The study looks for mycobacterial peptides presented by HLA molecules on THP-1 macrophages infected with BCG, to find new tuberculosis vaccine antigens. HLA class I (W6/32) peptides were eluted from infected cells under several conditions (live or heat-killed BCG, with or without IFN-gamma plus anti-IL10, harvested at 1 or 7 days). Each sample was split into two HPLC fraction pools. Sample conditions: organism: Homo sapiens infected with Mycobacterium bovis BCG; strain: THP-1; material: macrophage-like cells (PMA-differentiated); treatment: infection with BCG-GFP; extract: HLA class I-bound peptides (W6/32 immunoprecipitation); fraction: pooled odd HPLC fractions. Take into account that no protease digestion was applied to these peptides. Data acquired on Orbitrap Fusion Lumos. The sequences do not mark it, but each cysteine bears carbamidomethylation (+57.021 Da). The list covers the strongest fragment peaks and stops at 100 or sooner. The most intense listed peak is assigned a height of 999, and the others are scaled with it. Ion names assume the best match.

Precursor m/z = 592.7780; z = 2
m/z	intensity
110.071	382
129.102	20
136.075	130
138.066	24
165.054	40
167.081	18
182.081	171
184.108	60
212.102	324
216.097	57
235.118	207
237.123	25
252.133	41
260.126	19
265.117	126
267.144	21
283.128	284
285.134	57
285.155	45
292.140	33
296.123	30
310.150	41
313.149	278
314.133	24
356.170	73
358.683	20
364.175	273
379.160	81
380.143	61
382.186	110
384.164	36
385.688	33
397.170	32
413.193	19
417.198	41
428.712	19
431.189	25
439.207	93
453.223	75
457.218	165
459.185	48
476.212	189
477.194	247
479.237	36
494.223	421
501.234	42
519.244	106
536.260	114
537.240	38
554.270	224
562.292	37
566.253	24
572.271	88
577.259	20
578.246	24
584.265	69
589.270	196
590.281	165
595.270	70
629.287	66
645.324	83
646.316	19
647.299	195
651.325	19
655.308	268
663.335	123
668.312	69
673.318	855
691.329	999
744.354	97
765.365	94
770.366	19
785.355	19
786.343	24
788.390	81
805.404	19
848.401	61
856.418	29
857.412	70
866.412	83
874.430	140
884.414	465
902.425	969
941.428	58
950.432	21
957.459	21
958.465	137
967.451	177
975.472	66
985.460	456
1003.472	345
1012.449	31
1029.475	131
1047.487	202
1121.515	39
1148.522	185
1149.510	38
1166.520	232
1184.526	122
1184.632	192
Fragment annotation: y1+ +Y = 182.08, y2+ +T = 283.13, y3+ +N = 397.17, y4+ +P = 494.22, y5+ +T = 595.27, y8+ +FHA = 950.43, y9+ +P = 1047.49, b2+ +HP = 235.12, b3+ +F = 382.19, b4+ +H = 519.24, b5+ +A = 590.28, b6+ +T = 691.33, b8+ +PN = 902.43, b9+ +T = 1003.47, y2-H2O+ = 265.12, y3-H2O+ = 379.16, y3-NH3+ = 380.14, y4-H2O+ = 476.21, y4-NH3+ = 477.19, y5-H2O+ = 577.26, y5-NH3+ = 578.25, y7-H2O+ = 785.36, y7-NH3+ = 786.34, y9-H2O+ = 1029.48, b3-H2O+ = 364.18, b4-H2O+ = 501.23, b5-H2O+ = 572.27, b6-H2O+ = 673.32, b7-H2O+ = 770.37, b7-H2O++ = 385.69, b8-H2O+ = 884.41, b9-H2O+ = 985.46, a6+ = 663.34, a8+ = 874.43, a9+ = 975.47, p-NH3++ = 584.27, internal PN-CO = 184.11, internal PN = 212.10, internal NT = 216.10, internal FH = 285.13, internal HAT-H2O = 292.14, internal HAT = 310.15, internal TPN = 313.15, internal FHA = 356.17, internal PFHA = 453.22, internal FHAT = 457.22, internal PFHAT = 554.27, internal PFHATP = 651.33, Imm-H = 110.07, Imm-Y = 136.08
Candidate: HPFHATPNTY
Assignment confidence: 0.99
Other candidates: none found
PTMs: none
Molecular formula: C55H73N15O15
Calculated mass: 1183.5411 Da
Bond coverage: 9 of 9
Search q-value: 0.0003
From protein: Histone-lysine N-methyltransferase EZH2 (EZH2, Q15910)
Precursor neutral mass: 1183.541 Da
Order taken from the database: none